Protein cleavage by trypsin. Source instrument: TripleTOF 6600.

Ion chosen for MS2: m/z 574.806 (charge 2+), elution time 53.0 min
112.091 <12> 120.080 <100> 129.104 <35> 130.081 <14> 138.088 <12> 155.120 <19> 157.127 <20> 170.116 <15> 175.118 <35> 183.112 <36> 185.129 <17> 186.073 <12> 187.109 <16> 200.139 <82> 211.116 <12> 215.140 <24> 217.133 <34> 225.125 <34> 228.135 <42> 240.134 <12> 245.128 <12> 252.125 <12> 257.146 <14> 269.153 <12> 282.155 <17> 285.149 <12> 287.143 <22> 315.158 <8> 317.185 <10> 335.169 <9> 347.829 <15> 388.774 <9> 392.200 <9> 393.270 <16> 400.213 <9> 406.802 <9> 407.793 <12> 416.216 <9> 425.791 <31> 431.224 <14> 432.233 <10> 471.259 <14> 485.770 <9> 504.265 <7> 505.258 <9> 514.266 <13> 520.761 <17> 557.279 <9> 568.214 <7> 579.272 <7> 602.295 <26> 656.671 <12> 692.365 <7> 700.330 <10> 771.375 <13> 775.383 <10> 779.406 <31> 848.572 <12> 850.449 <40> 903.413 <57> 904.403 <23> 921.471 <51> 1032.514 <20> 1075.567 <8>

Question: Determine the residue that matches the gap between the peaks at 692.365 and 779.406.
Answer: It works out to 87.041, which fits serine (S) (residue mass 87.032).

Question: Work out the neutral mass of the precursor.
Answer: Mass (neutral) 1147.597 Da, computed as (m/z − 1.00728) × 2.

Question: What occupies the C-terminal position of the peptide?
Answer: Arginine (R)

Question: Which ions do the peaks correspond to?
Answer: 175.118: y1 | 692.365: y6 | 779.406: y7 | 850.449: y8 | 921.471: y9 | 228.135: b2 | 514.266: b6 | 400.213: y3-NH3 | 471.259: y4-NH3 | 200.139: a2 | 120.080: F immonium

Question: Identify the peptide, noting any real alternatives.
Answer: NLAASGFALER - confident, 99%

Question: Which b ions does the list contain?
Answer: b2 and b6.

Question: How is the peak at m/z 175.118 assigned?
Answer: Assignment for m/z 175.118: y1, i.e. the last residue (R), charge 1+.

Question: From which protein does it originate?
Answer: Glutamine synthetase (Cgl2214, Q79VE3), residues 205 to 215.

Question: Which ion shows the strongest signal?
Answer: Assignment for m/z 120.080: F immonium, i.e. the immonium ion of phenylalanine.